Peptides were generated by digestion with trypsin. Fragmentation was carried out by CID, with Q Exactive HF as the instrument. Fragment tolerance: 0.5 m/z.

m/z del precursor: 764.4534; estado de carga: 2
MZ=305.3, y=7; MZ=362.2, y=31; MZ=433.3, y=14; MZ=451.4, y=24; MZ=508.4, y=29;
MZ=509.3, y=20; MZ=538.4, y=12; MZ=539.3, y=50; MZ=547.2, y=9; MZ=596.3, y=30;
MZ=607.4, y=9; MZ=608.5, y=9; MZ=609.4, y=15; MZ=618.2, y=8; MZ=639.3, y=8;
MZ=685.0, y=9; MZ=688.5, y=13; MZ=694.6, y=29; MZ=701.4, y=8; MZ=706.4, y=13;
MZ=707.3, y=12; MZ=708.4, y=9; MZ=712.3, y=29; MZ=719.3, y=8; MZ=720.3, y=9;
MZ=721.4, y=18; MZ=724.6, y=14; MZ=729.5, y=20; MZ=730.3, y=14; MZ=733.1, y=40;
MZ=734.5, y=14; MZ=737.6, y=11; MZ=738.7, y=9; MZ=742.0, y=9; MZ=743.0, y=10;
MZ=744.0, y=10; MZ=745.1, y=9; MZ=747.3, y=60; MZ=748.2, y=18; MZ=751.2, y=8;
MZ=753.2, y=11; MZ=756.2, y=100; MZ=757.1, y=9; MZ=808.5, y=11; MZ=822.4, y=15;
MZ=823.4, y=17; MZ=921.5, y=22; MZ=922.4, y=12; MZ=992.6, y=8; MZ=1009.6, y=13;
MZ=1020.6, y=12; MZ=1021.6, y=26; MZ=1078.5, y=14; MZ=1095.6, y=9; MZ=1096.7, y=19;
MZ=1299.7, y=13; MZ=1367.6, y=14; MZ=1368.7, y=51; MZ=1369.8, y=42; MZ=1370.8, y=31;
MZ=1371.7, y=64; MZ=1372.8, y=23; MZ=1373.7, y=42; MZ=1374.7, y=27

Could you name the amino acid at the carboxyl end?
Lysine, written K.

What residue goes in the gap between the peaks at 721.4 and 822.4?
That is a gap of 101.0, so it matches threonine (T) (residue mass 101.0).

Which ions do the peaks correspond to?
508.4 -> y2; 451.4 -> y1; 921.5 -> y6 or b6; 721.4 -> y4; 822.4 -> y5; 1078.5 -> y8-NH3; 433.3 -> b1 or y1-H2O; 688.5 -> b4-H2O; 706.4 -> b4; 1020.6 -> b7; 607.4 -> y3 or b3; 1095.6 -> y8

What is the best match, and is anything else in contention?
1. (tmtpro)-QSSVTNVGK(tmtpro) [firm]

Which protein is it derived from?
Rho GTPase-activating protein 11A (ARHGAP11A, Q6P4F7), residues 618 to 626.

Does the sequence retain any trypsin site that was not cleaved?
Count: 0.

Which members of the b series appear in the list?
b4 and b7.

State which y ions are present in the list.
y1, y2, y4, y5 and y8.